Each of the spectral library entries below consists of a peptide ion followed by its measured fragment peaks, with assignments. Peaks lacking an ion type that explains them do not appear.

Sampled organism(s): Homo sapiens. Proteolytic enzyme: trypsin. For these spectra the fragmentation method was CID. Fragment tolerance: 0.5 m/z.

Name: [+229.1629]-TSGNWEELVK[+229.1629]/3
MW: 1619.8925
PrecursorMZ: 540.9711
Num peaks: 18
294.87 2 y3++
376.35 67 y1
377.32 10 y1 13C
452.92 12 b6++
475.38 50 y2
476.30 9 y2 13C
517.53 43 b7++
573.89 90 y7++ or b8++
588.44 9 y3
623.52 100 b9++
645.89 3 y9++
699.48 2 y4-H2O
717.37 4 y4
775.33 5 b5
776.41 1 b5 13C
904.39 3 b6
1033.48 13 b7
1034.63 5 b7 13C
Conf.: near certain